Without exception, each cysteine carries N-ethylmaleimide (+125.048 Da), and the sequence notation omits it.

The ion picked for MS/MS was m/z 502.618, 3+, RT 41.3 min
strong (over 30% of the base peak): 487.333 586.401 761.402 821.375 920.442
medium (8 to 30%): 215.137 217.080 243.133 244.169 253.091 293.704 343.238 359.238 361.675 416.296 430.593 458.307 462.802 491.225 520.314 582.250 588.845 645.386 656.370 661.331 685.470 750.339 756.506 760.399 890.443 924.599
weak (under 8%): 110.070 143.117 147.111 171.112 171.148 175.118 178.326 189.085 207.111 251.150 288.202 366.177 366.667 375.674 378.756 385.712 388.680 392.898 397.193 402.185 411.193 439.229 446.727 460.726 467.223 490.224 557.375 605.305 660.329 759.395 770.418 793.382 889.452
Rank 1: SELHDPAAVVALRK
Est. probability: 0.99
Next best: n/a
Explained intensity: 75% | Bonds covered: 10 of 13 | Residues whose order the peaks leave open: S1-E2, P6-A7, L12-R13
Identified fragments: {"imm H": 110.070, "int(AV-CO)": 143.117, "y1": 147.111, "int(AV)": 171.112, "a2": 189.085, "int(EL-CO)": 215.137, "b2": 217.080, "int(EL)": 243.133, "y4++": 244.169, "int(LH)": 251.150, "int(HD)": 253.091, "y5++": 293.704, "y6++": 343.238, "int(LHD)": 366.177, "b7-H2O++": 366.667, "b7++": 375.674, "y7++": 378.756, "y11+++": 392.898, "b8-H2O++": 402.185, "b8++": 411.193, "y3": 416.296, "y12+++": 430.593, "a4": 439.229, "b9++": 460.726, "y9++": 462.802, "b4": 467.223, "y4": 487.333, "y10++": 520.314, "b5": 582.250, "y5": 586.401, "y11++": 588.845, "y12++": 645.386, "y6": 685.470, "b7": 750.339, "y7": 756.506, "a8": 793.382, "b8": 821.375, "b9": 920.442, "y9": 924.599}

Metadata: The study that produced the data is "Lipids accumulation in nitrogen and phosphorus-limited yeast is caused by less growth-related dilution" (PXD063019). The study covers Yarrowia lipolytica and Rhodotorula toruloides. Protease used: trypsin. MS/MS fragmentation: HCD.